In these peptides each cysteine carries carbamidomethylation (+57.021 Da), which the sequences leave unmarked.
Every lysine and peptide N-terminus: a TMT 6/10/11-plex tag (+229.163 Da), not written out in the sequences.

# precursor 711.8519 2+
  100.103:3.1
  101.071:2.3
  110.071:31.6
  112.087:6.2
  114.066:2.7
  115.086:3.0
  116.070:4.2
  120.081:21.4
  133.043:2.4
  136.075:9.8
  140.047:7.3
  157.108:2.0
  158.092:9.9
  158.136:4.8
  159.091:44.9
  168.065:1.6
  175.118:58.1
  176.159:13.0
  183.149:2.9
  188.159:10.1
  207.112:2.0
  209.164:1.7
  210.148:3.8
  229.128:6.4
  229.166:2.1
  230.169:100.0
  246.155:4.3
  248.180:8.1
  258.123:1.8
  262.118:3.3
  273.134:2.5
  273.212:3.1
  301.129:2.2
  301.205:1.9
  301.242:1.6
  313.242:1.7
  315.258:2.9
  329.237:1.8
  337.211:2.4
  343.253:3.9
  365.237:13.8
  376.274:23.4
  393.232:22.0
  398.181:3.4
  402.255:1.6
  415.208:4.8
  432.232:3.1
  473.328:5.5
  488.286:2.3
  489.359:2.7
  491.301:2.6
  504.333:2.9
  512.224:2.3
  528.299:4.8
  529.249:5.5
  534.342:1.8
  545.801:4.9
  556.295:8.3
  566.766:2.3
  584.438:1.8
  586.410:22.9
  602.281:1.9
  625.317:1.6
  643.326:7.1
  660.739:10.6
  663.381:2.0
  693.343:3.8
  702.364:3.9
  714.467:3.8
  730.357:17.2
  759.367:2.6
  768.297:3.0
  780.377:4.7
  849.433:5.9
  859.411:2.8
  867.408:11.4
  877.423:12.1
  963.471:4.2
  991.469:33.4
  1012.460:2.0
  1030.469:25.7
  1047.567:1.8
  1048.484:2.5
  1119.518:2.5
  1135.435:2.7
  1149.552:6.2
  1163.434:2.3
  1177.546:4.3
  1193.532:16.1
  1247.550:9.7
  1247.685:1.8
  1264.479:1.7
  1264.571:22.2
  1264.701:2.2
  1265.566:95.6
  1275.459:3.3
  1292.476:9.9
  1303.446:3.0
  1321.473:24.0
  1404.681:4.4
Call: YYSSFNWAR
Posterior probability: 99%
Modified residues: only the fixed ones | Chemical formula: C65[13C]4H92N15[15N]O17 | Calculated monoisotopic mass: 1421.6931 Da | Explained intensity: 51% | Backbone bonds with an ion: 8 of 8 | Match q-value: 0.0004 | Protein's organism: Nematostella vectensis
Peaks accounted for: 175.118 y1 +R; 246.155 y2 +A; 432.232 y3 +W; 693.343 y5 +FN; 780.377 y6 +S; 867.408 y7 +S; 1030.469 y8 +Y; 393.232 b1 +Y; 556.295 b2 +Y; 643.326 b3 +S; 730.357 b4 +S; 877.423 b5 +F; 991.469 b6 +N; 1177.546 b7 +W; 157.108 y1-H2O; 158.092 y1-NH3; 229.128 y2-NH3; 415.208 y3-NH3; 529.249 y4-NH3; 1012.460 y8-H2O; 625.317 b3-H2O; 859.411 b5-H2O; 365.237 a1; 528.299 a2; 702.364 a4; 849.433 a5; 963.471 a6; 1149.552 a7; 112.087 imm(R-NH3); 120.081 imm(F); 136.075 imm(Y); 159.091 imm(W); 230.169 tag ion

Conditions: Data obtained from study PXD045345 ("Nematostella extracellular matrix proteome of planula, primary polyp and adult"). Sample origin: Nematostella vectensis. Experimental condition: material: decellularized mesoglea (extracellular matrix). Enzyme: trypsin. Spectra were acquired on Q Exactive.